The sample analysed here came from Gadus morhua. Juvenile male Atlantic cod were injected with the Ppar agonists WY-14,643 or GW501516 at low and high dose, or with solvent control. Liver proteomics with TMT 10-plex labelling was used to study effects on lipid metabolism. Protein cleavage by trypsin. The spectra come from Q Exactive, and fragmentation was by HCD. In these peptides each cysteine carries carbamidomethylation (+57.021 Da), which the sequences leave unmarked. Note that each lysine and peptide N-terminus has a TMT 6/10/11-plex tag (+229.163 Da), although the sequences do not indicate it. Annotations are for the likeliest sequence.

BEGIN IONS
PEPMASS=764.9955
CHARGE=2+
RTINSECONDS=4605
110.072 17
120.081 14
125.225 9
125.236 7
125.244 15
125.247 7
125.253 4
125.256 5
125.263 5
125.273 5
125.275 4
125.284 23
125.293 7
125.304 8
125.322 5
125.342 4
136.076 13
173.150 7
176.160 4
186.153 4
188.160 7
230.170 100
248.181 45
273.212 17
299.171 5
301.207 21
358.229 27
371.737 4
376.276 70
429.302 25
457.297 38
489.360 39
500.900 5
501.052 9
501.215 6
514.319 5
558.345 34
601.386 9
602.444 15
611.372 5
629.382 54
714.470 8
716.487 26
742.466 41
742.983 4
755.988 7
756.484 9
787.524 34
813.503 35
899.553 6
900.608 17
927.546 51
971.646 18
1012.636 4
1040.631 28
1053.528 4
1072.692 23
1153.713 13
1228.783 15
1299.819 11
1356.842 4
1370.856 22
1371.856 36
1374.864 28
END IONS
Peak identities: cleaved tag at 230.170; a1+ at 273.212; internal-LAN at 299.171; b1+ at 301.207; b2+ at 358.229; y1+ at 376.276; a3+ at 429.302; b3+ at 457.297; y2+ at 489.360; b4+ at 558.345; a5+ at 601.386; y3+ at 602.444; b5-H2O+ at 611.372; b5+ at 629.382; a6+ at 714.470; y4+ at 716.487; b6+ at 742.466; parent-H2O++ at 755.988; parent-NH3++ at 756.484; y5+ at 787.524; b7+ at 813.503; a8+ at 899.553; y6+ at 900.608; b8+ at 927.546; y7+ at 971.646; a9+ at 1012.636; b9+ at 1040.631; y8+ at 1072.692; b10+ at 1153.713; y10+ at 1228.783
Leading candidate: AGVTALANILK
Confidence: 99%
Calculated monoisotopic mass: 1527.9754 Da; Error: +0.7 ppm; Share of listed intensity explained: 69%; Cleavages seen: 10 of 10; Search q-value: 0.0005; Neutral mass: 1527.976 Da; Stretches of unproven order: none